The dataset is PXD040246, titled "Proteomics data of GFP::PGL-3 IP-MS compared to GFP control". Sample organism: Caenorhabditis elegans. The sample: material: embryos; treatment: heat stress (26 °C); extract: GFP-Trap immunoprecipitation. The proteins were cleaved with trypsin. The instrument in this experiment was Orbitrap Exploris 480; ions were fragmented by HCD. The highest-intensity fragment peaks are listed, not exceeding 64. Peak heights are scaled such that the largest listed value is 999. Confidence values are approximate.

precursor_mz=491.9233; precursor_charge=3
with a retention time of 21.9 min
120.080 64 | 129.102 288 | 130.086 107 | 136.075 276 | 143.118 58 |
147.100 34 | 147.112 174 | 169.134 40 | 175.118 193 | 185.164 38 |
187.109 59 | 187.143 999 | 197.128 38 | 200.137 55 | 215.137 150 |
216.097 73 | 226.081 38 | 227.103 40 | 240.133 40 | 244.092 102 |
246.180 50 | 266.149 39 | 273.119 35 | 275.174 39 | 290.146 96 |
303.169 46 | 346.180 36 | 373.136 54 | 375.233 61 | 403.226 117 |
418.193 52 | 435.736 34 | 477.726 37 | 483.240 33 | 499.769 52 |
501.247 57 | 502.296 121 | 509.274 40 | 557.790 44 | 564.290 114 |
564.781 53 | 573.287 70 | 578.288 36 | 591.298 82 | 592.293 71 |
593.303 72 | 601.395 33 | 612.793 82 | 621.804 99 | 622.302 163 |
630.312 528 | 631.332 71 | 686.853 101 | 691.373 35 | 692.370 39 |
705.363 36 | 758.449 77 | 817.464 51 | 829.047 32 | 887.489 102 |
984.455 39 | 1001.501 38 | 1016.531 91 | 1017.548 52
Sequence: TLNEEEKQVIDR - very strong
Modifications: none
Theoretical neutral mass: 1472.7471 Da
Explained intensity: 55%
Cleavages seen: 10 of 11
Species: Caenorhabditis elegans
Measured neutral mass: 1472.748 Da
Order not fixed by the main ion series: K7-Q8
Ions assigned:
y1	175.118
a2	187.143
b2-H2O	197.128
b2	215.137
NE-CO internal	216.097
NE-H2O internal	226.081
NE internal	244.092
y2-NH3	273.119
y2	290.146
NEE internal	373.136
y3	403.226
y7-NH3^2+	435.736
b8-H2O^2+	477.726
y8-H2O^2+	499.769
y4	502.296
y9-H2O^2+	564.290
y9-NH3^2+	564.781
y9^2+	573.287
y10-NH3^2+	621.804
y10^2+	630.312
y11^2+	686.853
y6	758.449
y7	887.489
y8	1016.531